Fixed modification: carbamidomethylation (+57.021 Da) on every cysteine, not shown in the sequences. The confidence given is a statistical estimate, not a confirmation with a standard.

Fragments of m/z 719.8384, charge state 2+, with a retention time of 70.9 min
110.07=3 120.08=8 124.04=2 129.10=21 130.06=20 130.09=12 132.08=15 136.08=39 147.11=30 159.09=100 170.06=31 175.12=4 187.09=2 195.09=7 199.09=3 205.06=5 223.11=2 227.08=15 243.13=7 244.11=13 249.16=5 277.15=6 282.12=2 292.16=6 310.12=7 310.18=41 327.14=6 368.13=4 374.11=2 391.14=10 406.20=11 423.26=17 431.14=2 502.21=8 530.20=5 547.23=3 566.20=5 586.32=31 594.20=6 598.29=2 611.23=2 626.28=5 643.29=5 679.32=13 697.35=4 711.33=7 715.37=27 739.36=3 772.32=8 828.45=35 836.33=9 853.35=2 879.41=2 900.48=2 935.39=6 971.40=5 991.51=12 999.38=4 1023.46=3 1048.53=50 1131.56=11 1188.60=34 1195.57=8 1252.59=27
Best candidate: WGM(+15.99)GYLEYLYK 0.99
Error: -1.1 ppm; Backbone bonds with an ion: 10 of 10; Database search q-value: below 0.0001; Source protein: Catalase-peroxidase (katG, A0A8S8ZXI8); Location: 300-310
Assigned peaks: y1-H2O (129.10); y1-NH3 (130.09); Y immonium (136.08); y1 (147.11); W immonium (159.09); internal-GM(+15.99) (205.06); internal-LE (243.13); b2 (244.11); internal-YL-CO (249.16); internal-YL (277.15); y2-H2O (292.16); y2 (310.18); b3-CH4SO (327.14); internal-M(+15.99)GY (368.13); b3 (391.14); internal-YLE (406.20); y3 (423.26); b5-CH4SO (547.23); y4 (586.32); y9^2 (598.29); b5 (611.23); parent-NH3^2 (711.33); y5 (715.37); y6 (828.45); b7 (853.35); y7 (991.51); y8 (1048.53); y9-CH4SO (1131.56); y9 (1195.57); y10 (1252.59)

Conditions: The biological source of the sample is Sordaria macrospora. Sample conditions: strain: R19027 (wild type); genotype: wild type; genome: PRJNA391581; material: mycelium; time: 7 days; medium: BMM liquid medium; method: trypsin digestion, pH 8. Digestion was done with trypsin.